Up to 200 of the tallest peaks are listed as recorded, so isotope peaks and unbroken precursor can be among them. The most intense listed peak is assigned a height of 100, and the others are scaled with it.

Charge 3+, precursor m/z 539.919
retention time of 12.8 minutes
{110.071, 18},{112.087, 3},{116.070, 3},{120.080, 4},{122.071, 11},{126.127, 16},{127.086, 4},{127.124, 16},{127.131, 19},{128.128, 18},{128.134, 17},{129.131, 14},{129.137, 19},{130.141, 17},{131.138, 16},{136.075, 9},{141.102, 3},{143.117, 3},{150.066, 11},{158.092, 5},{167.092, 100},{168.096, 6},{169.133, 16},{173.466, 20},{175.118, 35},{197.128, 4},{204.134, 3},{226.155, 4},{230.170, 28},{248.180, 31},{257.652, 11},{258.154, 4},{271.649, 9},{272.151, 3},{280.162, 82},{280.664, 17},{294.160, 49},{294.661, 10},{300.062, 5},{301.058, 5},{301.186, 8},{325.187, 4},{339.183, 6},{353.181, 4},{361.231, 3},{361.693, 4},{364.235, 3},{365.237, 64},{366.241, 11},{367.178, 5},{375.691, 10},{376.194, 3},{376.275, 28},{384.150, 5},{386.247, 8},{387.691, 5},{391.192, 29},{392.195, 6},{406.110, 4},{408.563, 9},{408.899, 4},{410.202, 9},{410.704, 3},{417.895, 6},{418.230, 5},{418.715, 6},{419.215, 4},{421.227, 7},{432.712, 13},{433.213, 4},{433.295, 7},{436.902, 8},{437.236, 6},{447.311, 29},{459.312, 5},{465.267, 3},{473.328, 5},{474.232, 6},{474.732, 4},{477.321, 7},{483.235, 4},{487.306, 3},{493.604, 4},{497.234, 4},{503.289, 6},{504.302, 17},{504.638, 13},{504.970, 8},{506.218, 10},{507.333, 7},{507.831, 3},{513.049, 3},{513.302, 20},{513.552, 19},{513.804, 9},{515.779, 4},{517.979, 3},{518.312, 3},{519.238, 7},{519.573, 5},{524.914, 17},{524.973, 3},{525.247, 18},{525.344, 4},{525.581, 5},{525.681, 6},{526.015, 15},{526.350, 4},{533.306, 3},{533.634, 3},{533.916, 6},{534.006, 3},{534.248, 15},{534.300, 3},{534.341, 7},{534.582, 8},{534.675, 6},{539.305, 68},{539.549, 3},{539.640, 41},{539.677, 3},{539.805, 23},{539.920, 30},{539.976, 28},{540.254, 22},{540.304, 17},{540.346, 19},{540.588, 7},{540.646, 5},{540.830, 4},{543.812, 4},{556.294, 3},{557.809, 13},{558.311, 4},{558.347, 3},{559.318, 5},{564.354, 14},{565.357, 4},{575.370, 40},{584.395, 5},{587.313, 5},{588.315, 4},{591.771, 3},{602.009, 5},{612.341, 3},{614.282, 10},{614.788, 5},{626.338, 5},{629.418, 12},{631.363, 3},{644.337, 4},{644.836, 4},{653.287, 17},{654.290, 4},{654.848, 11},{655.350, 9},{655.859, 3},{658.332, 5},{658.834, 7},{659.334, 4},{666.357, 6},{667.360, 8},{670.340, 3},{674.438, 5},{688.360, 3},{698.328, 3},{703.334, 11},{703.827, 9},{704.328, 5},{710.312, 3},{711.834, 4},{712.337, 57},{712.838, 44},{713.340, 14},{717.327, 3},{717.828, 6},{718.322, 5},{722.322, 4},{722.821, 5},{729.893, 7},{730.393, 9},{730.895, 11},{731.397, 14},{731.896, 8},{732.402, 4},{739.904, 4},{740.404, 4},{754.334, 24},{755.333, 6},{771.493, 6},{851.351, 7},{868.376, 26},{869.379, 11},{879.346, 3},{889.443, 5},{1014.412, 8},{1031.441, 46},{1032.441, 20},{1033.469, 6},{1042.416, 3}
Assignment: [TMT6plex]-H[Carbamidomethyl]YYNTFDTDR, fair
Explained peaks:
175.118: y1
391.192: y3
506.218: y4
653.287: y5
754.334: y6
868.376: y7
1031.441: y8
587.313: b2
294.160: b2²⁺
375.691: b3²⁺
432.712: b4²⁺
483.235: b5²⁺
614.282: b7²⁺
722.322: b9²⁺
158.092: y1-NH3
851.351: y7-NH3
1014.412: y8-NH3
474.232: b5-H2O²⁺
559.318: a2
533.916: p-H2O³⁺
534.248: p-NH3³⁺
539.920: p³⁺
110.071: H immonium
112.087: R-NH3 immonium
120.080: F immonium
136.075: Y immonium
230.170: intact tag
126.127: reporter
127.124: reporter
127.131: reporter
128.128: reporter
128.134: reporter
129.131: reporter
129.137: reporter
130.141: reporter
131.138: reporter
294.661: b2²⁺+i
376.194: b3²⁺+i
392.195: y3+i
433.213: b4²⁺+i
474.732: b5-H2O²⁺+i
534.582: p-NH3³⁺+i
540.254: p³⁺+i
540.588: p³⁺+2i
588.315: b2+i
614.788: b7²⁺+i
654.290: y5+i
722.821: b9²⁺+i
755.333: y6+i
869.379: y7+i
1032.441: y8+i

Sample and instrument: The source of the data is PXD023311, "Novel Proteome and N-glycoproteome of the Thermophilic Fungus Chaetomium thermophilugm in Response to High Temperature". organism=Thermochaetoides thermophila. The sample: strain: CGMCC 3.17990; material: mycelium; medium: CCM medium; time: 3 days growth; temperature: 30, 50 and 55 °C mixed in one TMT set; fraction: 14. Digested with trypsin. Which instrument and fragmentation? Q Exactive Plus and HCD.